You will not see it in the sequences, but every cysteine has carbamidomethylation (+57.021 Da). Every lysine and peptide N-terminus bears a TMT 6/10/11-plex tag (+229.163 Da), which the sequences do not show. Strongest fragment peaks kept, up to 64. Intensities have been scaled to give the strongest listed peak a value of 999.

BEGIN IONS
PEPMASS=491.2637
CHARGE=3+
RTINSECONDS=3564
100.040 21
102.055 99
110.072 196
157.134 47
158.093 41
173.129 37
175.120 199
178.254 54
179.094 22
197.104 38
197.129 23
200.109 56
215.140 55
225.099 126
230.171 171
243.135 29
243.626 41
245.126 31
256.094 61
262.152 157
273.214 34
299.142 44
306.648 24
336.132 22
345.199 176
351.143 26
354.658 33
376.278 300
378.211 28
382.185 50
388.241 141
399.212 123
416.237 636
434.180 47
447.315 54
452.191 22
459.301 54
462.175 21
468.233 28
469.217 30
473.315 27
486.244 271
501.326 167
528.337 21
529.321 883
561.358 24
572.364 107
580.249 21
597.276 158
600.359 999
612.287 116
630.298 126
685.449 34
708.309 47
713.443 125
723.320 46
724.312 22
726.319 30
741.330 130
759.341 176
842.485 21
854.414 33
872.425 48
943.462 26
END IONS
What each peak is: no assignments
Peptide call: not identified

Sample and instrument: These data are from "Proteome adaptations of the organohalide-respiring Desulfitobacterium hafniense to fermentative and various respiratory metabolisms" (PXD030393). The sample originates from Desulfitobacterium hafniense DCB-2. Sample conditions: strain: DCB-2; material: cells; extract: OFF-Gel peptide fraction; fraction: 05. Protease: trypsin. The mass spectrometer used was Orbitrap Fusion Lumos, with HCD as the fragmentation method.